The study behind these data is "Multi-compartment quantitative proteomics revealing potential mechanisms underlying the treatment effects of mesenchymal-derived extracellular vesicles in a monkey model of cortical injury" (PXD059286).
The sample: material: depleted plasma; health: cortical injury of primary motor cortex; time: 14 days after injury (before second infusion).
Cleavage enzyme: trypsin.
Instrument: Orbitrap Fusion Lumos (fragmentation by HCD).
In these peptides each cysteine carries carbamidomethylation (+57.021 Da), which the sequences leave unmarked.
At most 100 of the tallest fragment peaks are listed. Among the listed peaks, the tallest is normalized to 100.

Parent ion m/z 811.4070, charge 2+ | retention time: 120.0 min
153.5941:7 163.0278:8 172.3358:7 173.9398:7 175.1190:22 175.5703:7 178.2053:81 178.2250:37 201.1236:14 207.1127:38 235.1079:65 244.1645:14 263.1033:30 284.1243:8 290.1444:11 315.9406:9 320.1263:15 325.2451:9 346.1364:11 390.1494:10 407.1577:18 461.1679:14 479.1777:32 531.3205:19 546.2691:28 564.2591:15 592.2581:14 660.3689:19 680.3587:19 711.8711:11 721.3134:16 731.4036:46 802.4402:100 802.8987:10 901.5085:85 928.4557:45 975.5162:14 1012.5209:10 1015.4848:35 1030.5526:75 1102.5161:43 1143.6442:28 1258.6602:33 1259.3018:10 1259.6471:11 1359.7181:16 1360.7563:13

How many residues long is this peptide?
The peptide has 14 residues.

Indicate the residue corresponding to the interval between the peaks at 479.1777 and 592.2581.
gap=113.0804; residue=leucine or isoleucine (L/I); residue mass=113.0841

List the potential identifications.
DFTDLEVAAEKIDR (99%)

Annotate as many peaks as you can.
y1 = 175.1190, a2 = 235.1079, b2 = 263.1033, y2 = 290.1444, b3-H2O = 346.1364, b4-H2O = 461.1679, b4 = 479.1777, y4 = 531.3205, b5 = 592.2581, y5 = 660.3689, y12++ = 680.3587, b6 = 721.3134, y6 = 731.4036, y7 = 802.4402, precursor-NH3++ = 802.8987, y8 = 901.5085, y9 = 1030.5526, y10 = 1143.6442, y11 = 1258.6602, y12 = 1359.7181

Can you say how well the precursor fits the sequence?
Using the theoretical m/z of 811.4070, one obtains an error of 0.0 ppm.

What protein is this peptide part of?
Angiotensinogen (AGT, G7MFR4), residues 240 to 253.

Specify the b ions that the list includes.
b2, b4, b5 and b6.